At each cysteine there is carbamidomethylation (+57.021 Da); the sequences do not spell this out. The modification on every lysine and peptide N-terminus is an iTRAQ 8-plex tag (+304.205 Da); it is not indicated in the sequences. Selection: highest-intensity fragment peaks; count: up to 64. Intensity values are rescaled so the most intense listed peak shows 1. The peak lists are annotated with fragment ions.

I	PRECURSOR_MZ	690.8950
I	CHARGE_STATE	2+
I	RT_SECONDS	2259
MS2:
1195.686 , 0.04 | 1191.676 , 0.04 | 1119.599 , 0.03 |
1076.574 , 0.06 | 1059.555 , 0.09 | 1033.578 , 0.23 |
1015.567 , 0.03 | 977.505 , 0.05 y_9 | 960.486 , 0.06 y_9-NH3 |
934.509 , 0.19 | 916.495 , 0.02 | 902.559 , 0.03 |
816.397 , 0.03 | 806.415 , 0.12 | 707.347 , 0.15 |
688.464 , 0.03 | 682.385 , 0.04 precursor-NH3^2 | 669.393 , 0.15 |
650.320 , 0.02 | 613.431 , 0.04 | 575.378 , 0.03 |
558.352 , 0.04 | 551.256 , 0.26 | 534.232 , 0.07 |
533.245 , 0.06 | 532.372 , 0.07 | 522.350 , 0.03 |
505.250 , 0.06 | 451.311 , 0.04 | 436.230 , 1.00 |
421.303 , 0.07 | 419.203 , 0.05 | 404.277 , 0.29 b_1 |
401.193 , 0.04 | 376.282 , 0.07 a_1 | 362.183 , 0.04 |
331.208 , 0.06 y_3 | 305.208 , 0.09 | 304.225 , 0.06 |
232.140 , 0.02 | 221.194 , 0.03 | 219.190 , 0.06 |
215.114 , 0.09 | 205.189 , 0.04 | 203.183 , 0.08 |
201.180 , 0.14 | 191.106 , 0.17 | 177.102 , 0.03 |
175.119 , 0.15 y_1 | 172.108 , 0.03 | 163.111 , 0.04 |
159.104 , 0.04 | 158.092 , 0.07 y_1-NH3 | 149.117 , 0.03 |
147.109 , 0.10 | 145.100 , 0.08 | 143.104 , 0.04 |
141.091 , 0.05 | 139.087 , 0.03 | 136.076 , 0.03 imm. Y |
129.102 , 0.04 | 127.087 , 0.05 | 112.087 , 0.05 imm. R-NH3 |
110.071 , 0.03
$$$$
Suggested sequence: VAIYSPDGVR
How sure: 0.55

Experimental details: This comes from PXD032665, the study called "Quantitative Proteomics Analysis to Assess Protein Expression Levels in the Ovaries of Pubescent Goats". organism=Capra hircus. Conditions of this sample: strain: Anhui white goat; material: ovary; itraq mix: prepubertal and pubertal ovaries. Digestion of the proteins employed trypsin. Instrument of acquisition: Q Exactive HF.